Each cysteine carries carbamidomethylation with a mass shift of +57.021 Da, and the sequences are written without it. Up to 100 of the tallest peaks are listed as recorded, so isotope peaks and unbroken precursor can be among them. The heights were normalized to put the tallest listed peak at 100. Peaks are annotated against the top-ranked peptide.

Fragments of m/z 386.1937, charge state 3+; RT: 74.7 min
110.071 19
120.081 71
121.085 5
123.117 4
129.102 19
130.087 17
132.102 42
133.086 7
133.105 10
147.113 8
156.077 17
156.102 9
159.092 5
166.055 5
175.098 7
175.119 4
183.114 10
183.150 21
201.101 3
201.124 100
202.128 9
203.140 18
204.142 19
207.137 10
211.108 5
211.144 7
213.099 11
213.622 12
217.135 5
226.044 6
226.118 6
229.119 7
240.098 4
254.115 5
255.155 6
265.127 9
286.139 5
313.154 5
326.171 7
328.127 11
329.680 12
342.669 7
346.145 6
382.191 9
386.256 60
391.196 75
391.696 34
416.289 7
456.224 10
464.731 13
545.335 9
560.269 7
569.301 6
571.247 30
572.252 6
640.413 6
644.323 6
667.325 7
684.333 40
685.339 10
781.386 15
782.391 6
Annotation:
m/z 156.08: y1 +H
m/z 213.10: y2 +G
m/z 328.13: y3 +D
m/z 456.22: y4 +K
m/z 571.25: y5 +D
m/z 684.33: y6 +L
m/z 342.67: y6++
m/z 781.39: y7 +P
m/z 391.20: y7++
m/z 464.73: y8++ +F
m/z 229.12: b2 +DL
m/z 382.19: y7-H2O++
m/z 211.11: b2-H2O
m/z 201.12: a2
m/z 183.15: internal PL-CO
m/z 211.14: internal PL
m/z 326.17: internal PLD
m/z 110.07: immonium H
m/z 120.08: immonium F
m/z 121.09: immonium F 13C
m/z 202.13: a2 13C
m/z 391.70: y7++ 13C
m/z 572.25: y5 13C
m/z 685.34: y6 13C
m/z 782.39: y7 13C
First choice: DLFPLDKDGH, 0.99
Modified residues: none
Calculated monoisotopic mass: 1155.5560 Da
Precursor error: +2.8 ppm
Matched intensity: 59%
Backbone bonds with an ion: 8 of 9
Neutral mass: 1155.559 Da
Cleavage: one end was not made by the enzyme
Stretches of unproven order: D1-L2

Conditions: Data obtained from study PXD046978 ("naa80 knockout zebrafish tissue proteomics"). The sample material stems from Danio rerio. Experimental condition: material: gut; genotype: wild type. The digest was prepared with trypsin. Spectra were acquired by HCD fragmentation; the instrument was Orbitrap Exploris 480.